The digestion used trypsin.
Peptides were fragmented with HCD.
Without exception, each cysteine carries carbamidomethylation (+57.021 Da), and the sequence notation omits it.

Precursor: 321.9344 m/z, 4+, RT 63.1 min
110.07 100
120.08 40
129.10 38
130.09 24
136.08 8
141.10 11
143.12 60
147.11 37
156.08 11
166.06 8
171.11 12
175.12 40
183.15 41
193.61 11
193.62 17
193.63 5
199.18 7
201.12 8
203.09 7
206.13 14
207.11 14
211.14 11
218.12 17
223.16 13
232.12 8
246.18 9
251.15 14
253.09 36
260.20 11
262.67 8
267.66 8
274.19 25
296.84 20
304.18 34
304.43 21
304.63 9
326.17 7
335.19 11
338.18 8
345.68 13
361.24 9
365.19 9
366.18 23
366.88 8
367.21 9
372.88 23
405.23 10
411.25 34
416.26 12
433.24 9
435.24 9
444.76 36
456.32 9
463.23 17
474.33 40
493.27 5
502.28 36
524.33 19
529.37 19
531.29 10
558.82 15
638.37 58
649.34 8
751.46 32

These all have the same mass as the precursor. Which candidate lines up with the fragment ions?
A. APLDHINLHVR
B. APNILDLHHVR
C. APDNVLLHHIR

It's A: APLDHINLHVR. A count of matched b and y ions gives 15 for A, 7 for B and 4 for C.

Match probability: 99%
What each peak is: y1 +R 175.12; y2 +V 274.19; y3 +H 411.25; y3^2+ 206.13; y4 +L 524.33; y4^2+ 262.67; y5 +N 638.37; y6 +I 751.46; y7^2+ +H 444.76; y7^3+ 296.84; y8^2+ +D 502.28; y8^3+ 335.19; y9^2+ +L 558.82; y9^3+ 372.88; y10^3+ +P 405.23; y10^4+ 304.18; y8-H2O^2+ 493.27; a2 141.10; internal-PLD 326.17; internal-HIN 365.19; internal-LDH 366.18; internal-PLDH 463.23; Imm-H 110.07; y10^4+ isotope 304.43